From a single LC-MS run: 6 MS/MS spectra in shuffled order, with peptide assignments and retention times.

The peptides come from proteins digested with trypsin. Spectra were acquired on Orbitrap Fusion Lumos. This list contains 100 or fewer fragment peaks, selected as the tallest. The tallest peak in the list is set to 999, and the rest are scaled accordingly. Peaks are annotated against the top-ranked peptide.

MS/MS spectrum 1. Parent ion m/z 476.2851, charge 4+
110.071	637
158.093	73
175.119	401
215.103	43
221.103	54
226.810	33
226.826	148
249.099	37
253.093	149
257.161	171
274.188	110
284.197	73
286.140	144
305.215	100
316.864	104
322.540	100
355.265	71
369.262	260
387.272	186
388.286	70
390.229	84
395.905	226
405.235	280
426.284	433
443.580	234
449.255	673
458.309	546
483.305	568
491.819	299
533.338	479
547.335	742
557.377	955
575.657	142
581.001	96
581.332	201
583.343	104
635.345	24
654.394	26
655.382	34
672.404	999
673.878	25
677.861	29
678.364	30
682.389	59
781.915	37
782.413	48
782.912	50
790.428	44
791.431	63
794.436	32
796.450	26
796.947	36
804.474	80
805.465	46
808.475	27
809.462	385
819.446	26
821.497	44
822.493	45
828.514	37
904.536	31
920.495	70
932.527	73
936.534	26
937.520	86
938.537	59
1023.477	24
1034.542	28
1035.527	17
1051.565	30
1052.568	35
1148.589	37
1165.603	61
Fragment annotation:
175.119,y1 +R
274.188,y2 +V
387.272,y3 +I
458.309,y4 +A
557.377,y5 +V
672.404,y6 +D
809.462,y7 +H
405.235,y7++
937.520,y8 +Q
1051.565,y9 +N
1165.603,y10 +N
369.262,b1++ +[TMTpro]-K[TMTpro]
426.284,b2++ +N
483.305,b3++ +N
547.335,b4++ +Q
449.255,b6+++ +HD
158.093,y1-NH3
257.161,y2-NH3
654.394,y6-H2O
655.382,y6-NH3
920.495,y8-NH3
1034.542,y9-NH3
1148.589,y10-NH3
215.103,int(DV)
253.093,int(HD)
284.197,int(VAI)
286.140,int(DVA)
110.071,H immonium
305.215,whole tag
1052.568,y9 13C
Best candidate: [TMTpro]-K[TMTpro]NNQHDVAIVR
Match confidence: almost certain
Other contenders: none
Eluted at 36.5 min

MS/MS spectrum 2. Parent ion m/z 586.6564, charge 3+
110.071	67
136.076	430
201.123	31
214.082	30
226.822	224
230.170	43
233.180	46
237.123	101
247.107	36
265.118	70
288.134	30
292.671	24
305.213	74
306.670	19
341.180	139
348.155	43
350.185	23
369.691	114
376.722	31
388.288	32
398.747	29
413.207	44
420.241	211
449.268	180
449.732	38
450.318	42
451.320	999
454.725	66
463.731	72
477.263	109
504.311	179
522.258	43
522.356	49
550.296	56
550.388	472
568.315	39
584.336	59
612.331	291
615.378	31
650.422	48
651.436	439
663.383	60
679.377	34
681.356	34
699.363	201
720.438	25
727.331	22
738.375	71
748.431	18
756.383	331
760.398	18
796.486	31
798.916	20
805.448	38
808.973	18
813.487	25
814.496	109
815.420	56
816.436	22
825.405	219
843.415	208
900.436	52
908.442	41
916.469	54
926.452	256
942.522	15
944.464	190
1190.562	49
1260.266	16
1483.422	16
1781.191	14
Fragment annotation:
451.320,y1 +K[TMTpro]
550.388,y2 +V
651.436,y3 +T
814.496,y4 +Y
449.268,b2 +[TMTpro]-GS
612.331,b3 +Y
699.363,b4 +S
756.383,b5 +G
843.415,b6 +S
944.464,b7 +T
796.486,y4-H2O
398.747,y4-H2O++
681.356,b4-H2O
738.375,b5-H2O
825.405,b6-H2O
926.452,b7-H2O
1190.562,b9-H2O
584.336,a3
815.420,a6
916.469,a7
201.123,int(TV)
237.123,int(TY-CO)
247.107,int(TY-H2O)
265.118,int(TY)
136.076,Y immonium
305.213,whole tag
Best candidate: [TMTpro]-GSYSGSTYTVK[TMTpro]
Match confidence: almost certain
Other contenders: none
Another precursor seems to contribute: [TMTpro]-AGAPFGPGANPM[Oxidation]HGR/3 at m/z 586.30, with b3 504.311, y6 727.331, b5 748.431, b6 805.448
Eluted at 49.1 min

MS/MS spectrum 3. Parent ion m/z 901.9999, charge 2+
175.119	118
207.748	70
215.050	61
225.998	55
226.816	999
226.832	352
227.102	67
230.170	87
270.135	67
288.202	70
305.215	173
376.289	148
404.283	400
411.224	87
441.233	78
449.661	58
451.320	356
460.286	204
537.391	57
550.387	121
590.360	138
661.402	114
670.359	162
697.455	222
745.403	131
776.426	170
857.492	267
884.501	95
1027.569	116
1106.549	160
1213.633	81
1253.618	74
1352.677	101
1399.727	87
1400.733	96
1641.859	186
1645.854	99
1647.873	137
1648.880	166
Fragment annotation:
451.320,y1 +K[TMTpro]
550.387,y2 +V
697.455,y3 +F
1027.569,y6 +NTD
1213.633,y8 +AD
1399.727,y9 +W
404.283,b1 +[TMTpro]-V
590.360,b2 +W
661.402,b3 +A
776.426,b4 +D
1106.549,b7 +NTD
1253.618,b8 +F
1352.677,b9 +V
376.289,a1
305.215,whole tag
1400.733,y9 13C
Best candidate: [TMTpro]-VWADNTDFVK[TMTpro]
Match confidence: almost certain
Other contenders: none
Eluted at 73.9 min

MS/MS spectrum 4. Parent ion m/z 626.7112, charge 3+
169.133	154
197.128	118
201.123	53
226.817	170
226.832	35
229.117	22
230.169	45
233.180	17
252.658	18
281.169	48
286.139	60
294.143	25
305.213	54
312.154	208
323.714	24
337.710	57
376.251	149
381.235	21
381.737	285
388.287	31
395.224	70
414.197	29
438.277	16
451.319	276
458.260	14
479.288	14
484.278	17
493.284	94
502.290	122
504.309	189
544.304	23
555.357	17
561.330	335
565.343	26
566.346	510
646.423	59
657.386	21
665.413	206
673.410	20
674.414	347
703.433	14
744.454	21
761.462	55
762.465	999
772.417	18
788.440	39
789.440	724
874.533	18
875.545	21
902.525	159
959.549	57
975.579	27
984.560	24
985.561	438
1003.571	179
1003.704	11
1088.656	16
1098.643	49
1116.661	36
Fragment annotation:
451.319,y1 +K[TMTpro]
566.346,y2 +D
665.413,y3 +V
762.465,y4 +P
381.737,y4++
875.545,y5 +I
438.277,y5++
376.251,b1 +[TMTpro]-A
504.309,b2 +Q
561.330,b3 +G
674.414,b4 +L
789.440,b5 +D
902.525,b6 +L
1003.571,b7 +T
1116.661,b8 +I
744.454,y4-H2O
544.304,b3-NH3
657.386,b4-NH3
772.417,b5-NH3
985.561,b7-H2O
1098.643,b8-H2O
646.423,a4
874.533,a6
975.579,a7
1088.656,a8
169.133,int(PV-CO)
197.128,int(PV)
201.123,int(LD-CO)
229.117,int(LD)
286.139,int(GLD)
312.154,int(PVD)
414.197,int(QGLD)
305.213,whole tag
Best candidate: [TMTpro]-AQGLDLTIPVDK[TMTpro]
Match confidence: almost certain
Other contenders: none
Eluted at 77.8 min

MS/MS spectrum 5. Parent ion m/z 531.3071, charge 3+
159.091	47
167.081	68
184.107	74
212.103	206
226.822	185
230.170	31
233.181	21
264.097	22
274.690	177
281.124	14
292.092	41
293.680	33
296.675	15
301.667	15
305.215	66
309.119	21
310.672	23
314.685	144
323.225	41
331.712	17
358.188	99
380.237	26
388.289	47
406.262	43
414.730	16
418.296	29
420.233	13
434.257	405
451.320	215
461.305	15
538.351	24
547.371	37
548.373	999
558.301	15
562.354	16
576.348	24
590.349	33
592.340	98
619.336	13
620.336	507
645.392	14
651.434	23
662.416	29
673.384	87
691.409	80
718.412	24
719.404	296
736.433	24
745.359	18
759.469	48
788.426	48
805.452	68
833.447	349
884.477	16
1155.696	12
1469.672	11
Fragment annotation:
451.320,y1 +K[TMTpro]
548.373,y2 +P
274.690,y2++
662.416,y3 +N
331.712,y3++
759.469,y4 +P
380.237,y4++
434.257,b1 +[TMTpro]-E
620.336,b2 +W
719.404,b3 +V
833.447,b4 +N
645.392,y3-NH3
406.262,a1
592.340,a2
691.409,a3
805.452,a4
184.107,int(NP-CO)
212.103,int(NP)
159.091,W immonium
305.215,whole tag
Best candidate: [TMTpro]-EWVNPNPK[TMTpro]
Match confidence: almost certain
Other contenders: none
Eluted at 57.1 min

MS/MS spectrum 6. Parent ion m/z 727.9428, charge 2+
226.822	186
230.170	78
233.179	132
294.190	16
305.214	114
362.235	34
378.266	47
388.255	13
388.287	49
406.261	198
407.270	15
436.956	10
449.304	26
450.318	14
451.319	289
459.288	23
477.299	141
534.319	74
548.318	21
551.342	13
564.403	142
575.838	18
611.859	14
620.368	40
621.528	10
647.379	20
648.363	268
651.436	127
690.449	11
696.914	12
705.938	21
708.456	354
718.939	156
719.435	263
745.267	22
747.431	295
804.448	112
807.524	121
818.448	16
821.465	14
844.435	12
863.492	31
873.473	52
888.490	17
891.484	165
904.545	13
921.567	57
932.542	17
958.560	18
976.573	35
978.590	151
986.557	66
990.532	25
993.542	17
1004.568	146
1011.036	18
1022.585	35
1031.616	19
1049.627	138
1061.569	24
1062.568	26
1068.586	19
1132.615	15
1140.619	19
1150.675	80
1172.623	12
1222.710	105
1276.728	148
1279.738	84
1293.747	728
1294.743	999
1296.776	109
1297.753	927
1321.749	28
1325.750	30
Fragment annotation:
451.319,y1 +K[TMTpro]
564.403,y2 +L
651.436,y3 +S
708.456,y4 +G
807.524,y5 +V
921.567,y6 +N
978.590,y7 +G
1049.627,y8 +A
406.261,b1 +[TMTpro]-T
477.299,b2 +A
534.319,b3 +G
648.363,b4 +N
747.431,b5 +V
804.448,b6 +G
891.484,b7 +S
1004.568,b8 +L
690.449,y4-H2O
904.545,y6-NH3
1031.616,y8-H2O
459.288,b2-H2O
873.473,b7-H2O
986.557,b8-H2O
378.266,a1
449.304,a2
620.368,a4
863.492,a7
976.573,a8
718.939,precursor-H2O++
719.435,precursor-NH3++
305.214,whole tag
Best candidate: [TMTpro]-TAGNVGSLK[TMTpro]
Match confidence: almost certain
Other contenders: none
Eluted at 49.7 min